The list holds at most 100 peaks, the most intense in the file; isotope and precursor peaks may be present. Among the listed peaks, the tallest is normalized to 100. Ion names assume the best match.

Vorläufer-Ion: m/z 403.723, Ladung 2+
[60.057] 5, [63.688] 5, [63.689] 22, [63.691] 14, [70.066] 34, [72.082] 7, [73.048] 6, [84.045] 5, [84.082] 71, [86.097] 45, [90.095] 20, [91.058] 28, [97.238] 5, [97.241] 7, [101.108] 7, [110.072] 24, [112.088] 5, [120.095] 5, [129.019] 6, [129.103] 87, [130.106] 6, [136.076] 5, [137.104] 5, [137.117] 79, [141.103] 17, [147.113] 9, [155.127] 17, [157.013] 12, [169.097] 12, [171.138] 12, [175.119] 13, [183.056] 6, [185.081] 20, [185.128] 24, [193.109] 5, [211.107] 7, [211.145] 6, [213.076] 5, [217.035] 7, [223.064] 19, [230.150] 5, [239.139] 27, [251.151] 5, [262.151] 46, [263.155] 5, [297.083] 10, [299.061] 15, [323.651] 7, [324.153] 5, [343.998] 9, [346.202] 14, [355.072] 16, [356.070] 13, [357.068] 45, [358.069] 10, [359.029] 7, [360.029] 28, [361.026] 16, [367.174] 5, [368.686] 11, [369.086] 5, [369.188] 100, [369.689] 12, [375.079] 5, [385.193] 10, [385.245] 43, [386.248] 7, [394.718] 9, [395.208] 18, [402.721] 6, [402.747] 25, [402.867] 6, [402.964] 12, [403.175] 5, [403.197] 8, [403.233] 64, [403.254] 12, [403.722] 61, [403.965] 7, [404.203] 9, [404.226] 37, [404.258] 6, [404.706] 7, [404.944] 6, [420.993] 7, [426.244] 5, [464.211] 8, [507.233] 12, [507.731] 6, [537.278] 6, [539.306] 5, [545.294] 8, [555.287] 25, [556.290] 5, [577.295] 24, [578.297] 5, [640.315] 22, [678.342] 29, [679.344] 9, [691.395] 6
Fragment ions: 175.119 = y1 | 262.151 = y2 | 464.211 = y4 | 577.295 = y5 | 678.342 = y6 | 230.150 = b2 | 545.294 = b5 | 101.108 = a1 | 394.718 = parent-H2O^2+ | 395.208 = parent-NH3^2+ | 403.722 = parent^2+ | 84.082 = immonium K-NH3 | 86.097 = immonium L/I | 112.088 = immonium R-NH3 | 263.155 = y2 iso1 | 404.226 = parent^2+ iso1 | 578.297 = y5 iso1 | 679.344 = y6 iso1
Interpretation: KTISDSR (95%)
Molecular formula: C32H59N11O13
Bond coverage: 5 of 6
Organism: Drosophila melanogaster
Measured neutral mass: 805.431 Da

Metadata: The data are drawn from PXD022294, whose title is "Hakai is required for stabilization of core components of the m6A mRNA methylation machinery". Taxonomy: Drosophila melanogaster. Sample conditions: strain: S2R+; material: cells; silac mix: Hakai knockdown (heavy) vs lacZ control knockdown (light), forward. Digestion protease: trypsin. Acquired on Q Exactive Plus with HCD.